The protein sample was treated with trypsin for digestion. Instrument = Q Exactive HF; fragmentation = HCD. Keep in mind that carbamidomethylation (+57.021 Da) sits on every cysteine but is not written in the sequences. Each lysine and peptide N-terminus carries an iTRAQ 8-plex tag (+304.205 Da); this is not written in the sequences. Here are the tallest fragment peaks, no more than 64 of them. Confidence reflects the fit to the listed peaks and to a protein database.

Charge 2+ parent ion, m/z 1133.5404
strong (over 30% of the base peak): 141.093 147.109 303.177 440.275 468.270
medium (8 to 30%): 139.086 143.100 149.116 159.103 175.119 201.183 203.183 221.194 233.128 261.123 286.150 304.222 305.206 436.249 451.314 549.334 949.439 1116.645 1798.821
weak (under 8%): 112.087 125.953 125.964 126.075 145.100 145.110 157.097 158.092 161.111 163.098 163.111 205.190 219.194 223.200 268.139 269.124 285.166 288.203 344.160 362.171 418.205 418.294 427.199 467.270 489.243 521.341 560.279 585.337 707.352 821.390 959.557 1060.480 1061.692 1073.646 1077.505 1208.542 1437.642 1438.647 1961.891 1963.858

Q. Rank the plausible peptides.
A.
#1 YPYTTQMQGANFAADQR	0.99

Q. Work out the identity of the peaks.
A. 303.177: y(2), 468.270: b(1), 440.275: a(1), 1798.821: y(16), 175.119: y(1), 286.150: y(2)-NH3, 949.439: y(9), 233.128: internal-PY-CO, 261.123: internal-PY, 1208.542: y(11), 285.166: y(2)-H2O, 344.160: internal-PYT-H2O, 1077.505: y(10), 158.092: y(1)-NH3, 489.243: y(4), 707.352: y(6), 1438.647: y(13) M+1, 821.390: y(7), 362.171: internal-PYT, 112.087: imm R-NH3, 560.279: y(5), 1437.642: y(13), 1060.480: y(10)-NH3, 418.205: y(3)

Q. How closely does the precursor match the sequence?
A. Since the calculated m/z is 1133.5468, the error works out to -5.7 ppm.

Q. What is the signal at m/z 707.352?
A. The ion y(6) accounts for m/z 707.352: the last 6 residues (FAADQR), charge 1+.

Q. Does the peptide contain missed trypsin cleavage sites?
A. None present.